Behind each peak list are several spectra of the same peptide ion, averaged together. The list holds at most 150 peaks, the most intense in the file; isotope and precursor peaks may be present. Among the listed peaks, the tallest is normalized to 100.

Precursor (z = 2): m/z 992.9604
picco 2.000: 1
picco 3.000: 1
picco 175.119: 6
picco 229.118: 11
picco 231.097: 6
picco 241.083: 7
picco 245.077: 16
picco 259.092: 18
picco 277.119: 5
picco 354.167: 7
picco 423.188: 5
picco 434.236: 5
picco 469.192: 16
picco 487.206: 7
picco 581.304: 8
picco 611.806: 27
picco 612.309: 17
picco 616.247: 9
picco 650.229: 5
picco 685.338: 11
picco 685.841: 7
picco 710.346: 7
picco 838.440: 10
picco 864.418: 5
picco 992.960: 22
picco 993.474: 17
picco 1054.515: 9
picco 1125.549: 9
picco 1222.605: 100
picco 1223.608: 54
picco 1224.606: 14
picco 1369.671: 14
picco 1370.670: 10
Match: EELDEFPASEKEFTSAR
Probability: 99%
Elemental formula: C86H129N21O33 | Matched intensity: 97% | Backbone bonds with an ion: 11 of 16 | From protein: NAD-dependent dihydropyrimidine dehydrogenase subunit PreT (preT, P76440) | Residues: 286-302 | Species: Escherichia coli
Ions assigned: 175.119 is y1 | 229.118 is internal LD | 231.097 is a2 | 241.083 is b2-H2O | 245.077 is internal DE | 259.092 is b2 | 277.119 is internal EF | 354.167 is b3-H2O | 434.236 is y4 | 469.192 is b4-H2O | 487.206 is b4 | 581.304 is y5 | 611.806 is y11++ | 612.309 is y11++ isotope | 616.247 is b5 | 685.338 is y12++ | 685.841 is y12++ isotope | 710.346 is y6 | 838.440 is y7 | 992.960 is precursor++ | 993.474 is precursor++ isotope | 1054.515 is y9 | 1125.549 is y10 | 1222.605 is y11 | 1223.608 is y11 isotope | 1224.606 is y11 2nd isotope | 1369.671 is y12 | 1370.670 is y12 isotope

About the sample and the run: The sample material stems from Escherichia coli. Fragmented using HCD.